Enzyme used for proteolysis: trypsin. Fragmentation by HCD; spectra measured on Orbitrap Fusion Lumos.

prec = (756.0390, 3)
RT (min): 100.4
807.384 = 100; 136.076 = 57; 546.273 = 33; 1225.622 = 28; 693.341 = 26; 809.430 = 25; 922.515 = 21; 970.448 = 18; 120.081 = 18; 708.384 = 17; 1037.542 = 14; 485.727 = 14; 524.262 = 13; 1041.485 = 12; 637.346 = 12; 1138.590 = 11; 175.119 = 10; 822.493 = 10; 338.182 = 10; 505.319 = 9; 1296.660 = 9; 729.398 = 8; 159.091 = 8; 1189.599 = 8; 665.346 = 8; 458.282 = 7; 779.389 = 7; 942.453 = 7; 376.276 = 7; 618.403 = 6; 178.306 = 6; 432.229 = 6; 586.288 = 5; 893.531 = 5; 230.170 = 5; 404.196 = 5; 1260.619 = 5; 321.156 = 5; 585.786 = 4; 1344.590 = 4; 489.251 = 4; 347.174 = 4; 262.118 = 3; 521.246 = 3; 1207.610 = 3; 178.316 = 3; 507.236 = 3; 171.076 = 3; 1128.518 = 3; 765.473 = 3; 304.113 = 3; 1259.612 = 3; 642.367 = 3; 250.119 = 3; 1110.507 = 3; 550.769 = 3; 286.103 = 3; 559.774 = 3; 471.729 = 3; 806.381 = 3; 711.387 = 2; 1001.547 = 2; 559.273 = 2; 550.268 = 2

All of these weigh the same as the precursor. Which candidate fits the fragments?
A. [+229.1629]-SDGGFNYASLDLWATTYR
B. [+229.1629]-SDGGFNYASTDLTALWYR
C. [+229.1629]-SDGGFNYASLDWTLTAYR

B, namely [+229.1629]-SDGGFNYASTDLTALWYR. b and y ions matched to peaks: 13 for A, 20 for B and 13 for C.

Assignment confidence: very high
Peak assignments:
| m/z | ion |
|---|---|
| 120.081 | immonium F |
| 136.076 | immonium Y |
| 159.091 | immonium W |
| 175.119 | y1 |
| 230.170 | whole tag |
| 262.118 | int FN |
| 286.103 | int STD-H2O |
| 304.113 | int STD |
| 321.156 | y2-NH3 |
| 338.182 | y2 |
| 432.229 | b2 |
| 489.251 | b3 |
| 507.236 | y3-NH3 |
| 524.262 | y3 |
| 546.273 | b4 |
| 637.346 | y4 |
| 665.346 | a5 |
| 693.341 | b5 |
| 708.384 | y5 |
| 779.389 | a6 |
| 807.384 | b6 |
| 809.430 | y6 |
| 922.515 | y7 |
| 942.453 | a7 |
| 970.448 | b7 |
| 1037.542 | y8 |
| 1041.485 | b8 |
| 1110.507 | b9-H2O |
| 1128.518 | b9 |
| 1138.590 | y9 |
| 1207.610 | y10-H2O |
| 1225.622 | y10 |
| 1296.660 | y11 |
| 1344.590 | b11 |
Further peaks fit a co-eluting peptide: [+229.1629]-EVPSSWDSAALAGFIEK[+229.1629] [z=3] - y1 376.276, b2 458.282, y2 505.319, y3 618.403, b4 642.367, b5 729.398, y4 765.473, y5 822.493, y6 893.531, b10 1259.612